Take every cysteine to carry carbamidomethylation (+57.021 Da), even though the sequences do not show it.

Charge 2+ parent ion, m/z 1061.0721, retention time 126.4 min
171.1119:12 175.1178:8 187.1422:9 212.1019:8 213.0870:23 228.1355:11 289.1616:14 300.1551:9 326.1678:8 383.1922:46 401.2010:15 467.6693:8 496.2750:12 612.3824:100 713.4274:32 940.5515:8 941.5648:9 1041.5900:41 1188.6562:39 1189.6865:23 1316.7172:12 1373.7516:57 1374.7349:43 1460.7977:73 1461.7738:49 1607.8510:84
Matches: {"GLETIFSGQFTNLTPLINR": "99%"}
PTMs: none
Chemical formula: C96H153N25O29
Calculated monoisotopic mass: 2120.1266 Da
Mass error: +1.4 ppm
Cleavages seen: 14 of 18
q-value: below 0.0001
Neutral mass: 2120.130 Da
Peak annotations: y5 = 612.3824; y14 = 1607.8510; y13 = 1460.7977; y12 = 1373.7516; b4-H2O = 383.1922; y9 = 1041.5900; y10 = 1188.6562; y6 = 713.4274; b4 = 401.2010; y2 = 289.1616; y11 = 1316.7172; b5-H2O = 496.2750; b2 = 171.1119; int(NL) = 228.1355; b3 = 300.1551; y1 = 175.1178; y8 = 940.5515

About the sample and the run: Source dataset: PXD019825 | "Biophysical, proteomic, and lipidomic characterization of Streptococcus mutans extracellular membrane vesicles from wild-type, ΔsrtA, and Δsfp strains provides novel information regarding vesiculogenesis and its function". The sample under study is from Streptococcus mutans serotype C. Conditions of this sample: material: cytoplasmic membrane; medium: Terleckyj defined medium; genotype: srtA deletion. Enzyme used for proteolysis: trypsin. Data were collected on Q Exactive HF.